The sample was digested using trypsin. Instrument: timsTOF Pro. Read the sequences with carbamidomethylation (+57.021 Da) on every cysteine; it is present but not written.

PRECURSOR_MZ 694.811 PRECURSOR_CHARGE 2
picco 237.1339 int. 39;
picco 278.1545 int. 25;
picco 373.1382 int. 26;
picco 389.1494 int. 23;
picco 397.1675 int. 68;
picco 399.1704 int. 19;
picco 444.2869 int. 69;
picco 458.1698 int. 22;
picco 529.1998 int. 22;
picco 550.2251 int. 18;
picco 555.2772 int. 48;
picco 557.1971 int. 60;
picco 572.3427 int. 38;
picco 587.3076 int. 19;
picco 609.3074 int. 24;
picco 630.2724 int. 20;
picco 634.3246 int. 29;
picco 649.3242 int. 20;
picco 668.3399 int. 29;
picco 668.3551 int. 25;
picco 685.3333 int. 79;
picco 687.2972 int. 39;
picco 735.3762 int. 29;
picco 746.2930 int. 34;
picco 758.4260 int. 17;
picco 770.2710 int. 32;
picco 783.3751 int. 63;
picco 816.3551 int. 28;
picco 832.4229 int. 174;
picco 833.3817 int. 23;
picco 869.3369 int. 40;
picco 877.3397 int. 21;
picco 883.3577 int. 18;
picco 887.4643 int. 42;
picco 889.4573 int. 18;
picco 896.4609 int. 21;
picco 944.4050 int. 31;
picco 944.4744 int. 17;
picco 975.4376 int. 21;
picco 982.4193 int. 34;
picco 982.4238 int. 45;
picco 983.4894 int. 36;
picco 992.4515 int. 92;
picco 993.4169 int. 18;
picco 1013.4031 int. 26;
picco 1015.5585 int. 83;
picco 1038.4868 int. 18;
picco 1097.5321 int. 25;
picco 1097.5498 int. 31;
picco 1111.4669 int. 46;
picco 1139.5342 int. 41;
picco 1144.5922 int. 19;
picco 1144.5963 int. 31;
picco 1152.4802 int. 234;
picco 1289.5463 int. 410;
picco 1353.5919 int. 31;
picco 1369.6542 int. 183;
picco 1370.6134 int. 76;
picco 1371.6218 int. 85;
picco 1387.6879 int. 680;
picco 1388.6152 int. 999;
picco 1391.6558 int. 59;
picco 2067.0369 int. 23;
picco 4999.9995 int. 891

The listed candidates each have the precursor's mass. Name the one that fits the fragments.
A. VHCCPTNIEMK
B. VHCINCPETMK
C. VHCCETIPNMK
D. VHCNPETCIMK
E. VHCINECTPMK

Answer A: VHCCPTNIEMK. Matching b and y ions: 13 for A, 7 for B, 9 for C, 7 for D and 7 for E.

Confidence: confident
Assigned peaks:
m/z 278.1545: y2
m/z 634.3246: y5
m/z 735.3762: y6
m/z 832.4229: y7
m/z 992.4515: y8
m/z 1152.4802: y9
m/z 1289.5463: y10
m/z 237.1339: b2
m/z 397.1675: b3
m/z 557.1971: b4
m/z 869.3369: b7
m/z 982.4238: b8
m/z 1111.4669: b9
m/z 975.4376: y8-NH3
m/z 529.1998: a4
m/z 1388.6152: precursor
m/z 555.2772: int. PTNIE